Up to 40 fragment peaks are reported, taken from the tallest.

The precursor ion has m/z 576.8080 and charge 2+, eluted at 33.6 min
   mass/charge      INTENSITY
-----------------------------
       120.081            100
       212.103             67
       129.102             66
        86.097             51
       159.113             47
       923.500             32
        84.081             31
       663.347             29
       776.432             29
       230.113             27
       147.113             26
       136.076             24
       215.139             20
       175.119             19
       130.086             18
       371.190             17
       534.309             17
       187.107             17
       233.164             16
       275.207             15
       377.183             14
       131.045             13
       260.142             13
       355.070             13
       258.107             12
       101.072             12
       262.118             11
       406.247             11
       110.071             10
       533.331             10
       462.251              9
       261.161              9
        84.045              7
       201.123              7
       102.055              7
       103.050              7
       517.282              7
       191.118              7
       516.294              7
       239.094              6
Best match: [Carbamyl]-SVFLEQMKK
ID confidence: very strong
Mods: carbamylation on the N-terminus
Formula: C51H85N13O15S
Calculated mass: 1151.6009 Da
Mass error: +0.5 ppm
Matched intensity: 78%
Backbone bonds with an ion: 8 of 8
Protein match: eIF5-mimic protein 2 (BZW1, Q7L1Q6)
Residues: 391-399
Species: Homo sapiens
Precursor neutral mass: 1151.601 Da
Residues the ladder does not order: none
Fragment ions: immonium E-H2O 84.045; immonium K-NH3 84.081; immonium L/I 86.097; immonium Q 101.072; immonium E 102.055; a1+ 103.050; immonium F 120.081; y1-H2O+ 129.102; y1-NH3+ 130.086; b1+ 131.045; y1+ 147.113; b2-H2O+ 212.103; b2+ 230.113; FL-CO internal 233.164; EQ internal 258.107; MK internal 260.142; FL internal 261.161; y2+ 275.207; LEQ internal 371.190; b3+ 377.183; y3+ 406.247; y7++ 462.251; y4-H2O+ 516.294; y4-NH3+ 517.282; y4+ 534.309; y5+ 663.347; y6+ 776.432; y7+ 923.500

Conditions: The sample derives from Homo sapiens. Recorded for this sample: material: lung tissue; clinical group: lung squamous cell carcinoma tumor; method: label-free LC-MS/MS, Q Exactive, basic reversed-phase fractionation; fraction: bRPLC fraction 10. Digestion protease: trypsin. The experiment used HCD for fragmentation.